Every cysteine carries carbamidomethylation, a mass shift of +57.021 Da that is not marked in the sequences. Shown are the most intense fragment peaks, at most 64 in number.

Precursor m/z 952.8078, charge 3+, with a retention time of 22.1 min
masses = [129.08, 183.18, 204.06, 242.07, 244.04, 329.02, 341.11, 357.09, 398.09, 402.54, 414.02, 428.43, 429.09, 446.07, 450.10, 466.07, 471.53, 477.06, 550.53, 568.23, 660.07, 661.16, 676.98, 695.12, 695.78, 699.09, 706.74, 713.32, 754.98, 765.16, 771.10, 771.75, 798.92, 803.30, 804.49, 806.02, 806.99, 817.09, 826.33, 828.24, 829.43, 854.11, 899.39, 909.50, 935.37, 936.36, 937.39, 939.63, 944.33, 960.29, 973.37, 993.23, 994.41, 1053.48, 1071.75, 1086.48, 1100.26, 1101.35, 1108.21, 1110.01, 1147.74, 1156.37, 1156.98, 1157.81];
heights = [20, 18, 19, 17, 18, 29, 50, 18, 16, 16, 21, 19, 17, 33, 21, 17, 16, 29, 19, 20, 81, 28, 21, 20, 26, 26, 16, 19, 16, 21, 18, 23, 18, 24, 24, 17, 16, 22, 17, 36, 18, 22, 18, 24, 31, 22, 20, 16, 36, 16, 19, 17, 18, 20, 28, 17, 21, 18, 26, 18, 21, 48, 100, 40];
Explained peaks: 568.23: y5; 771.10: y15++ or b17-H2O++; 909.50: y8-NH3; 935.37: y18++; 1108.21: y22++; 1156.98: y23++
Interpretation: VAVSGMPGTSTTVQAGNVVSSVQMHGQAR, probability 0.90
Modifications: none
Molecular formula: C117H198N38O41S2
Backbone bonds with an ion: 4 of 28
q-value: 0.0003
Measured neutral mass: 2855.402 Da

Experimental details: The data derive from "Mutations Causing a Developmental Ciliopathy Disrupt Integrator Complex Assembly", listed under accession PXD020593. Species in the dataset: Drosophila melanogaster and Homo sapiens. Recorded for this sample: strain: S2. The peptides result from digestion with trypsin. Note that the instrument was Orbitrap Fusion. Expect fragment mass errors of up to 0.5 m/z.